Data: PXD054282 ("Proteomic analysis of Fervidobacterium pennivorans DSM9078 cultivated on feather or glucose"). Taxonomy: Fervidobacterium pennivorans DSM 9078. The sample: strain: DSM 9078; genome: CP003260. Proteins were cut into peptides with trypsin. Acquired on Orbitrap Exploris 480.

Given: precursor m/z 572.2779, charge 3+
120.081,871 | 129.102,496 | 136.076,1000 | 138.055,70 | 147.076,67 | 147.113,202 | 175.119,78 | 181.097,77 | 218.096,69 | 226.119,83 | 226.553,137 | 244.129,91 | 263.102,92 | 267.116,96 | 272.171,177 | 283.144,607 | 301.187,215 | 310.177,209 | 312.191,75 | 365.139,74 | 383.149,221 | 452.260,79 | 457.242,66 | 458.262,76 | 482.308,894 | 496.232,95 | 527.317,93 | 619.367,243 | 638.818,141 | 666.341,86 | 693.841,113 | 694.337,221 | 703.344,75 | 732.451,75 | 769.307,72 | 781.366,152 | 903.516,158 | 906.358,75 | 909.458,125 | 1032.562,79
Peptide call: FYQDEEGNLHPLPR - near certain, 99%
Mods: none | Formula: C77H111N21O24 | Cleavages seen: 8 of 13 | Protein: Alanine--tRNA ligase (alaS, H9U9P0) | Taxon: Fervidobacterium pennivorans | Cleavage: one end was not made by the enzyme
Identified fragments: immonium Y = 136.076; y4 = 482.308; immonium F = 120.081; a2 = 283.144; y5 = 619.367; y12-17^2 = 694.337; y2 = 272.171; y8 = 903.516; y11^2 = 638.818; y12-18^2 = 693.841; y9 = 1032.562; y8^2 = 452.260; y1 = 175.119; y6 = 732.451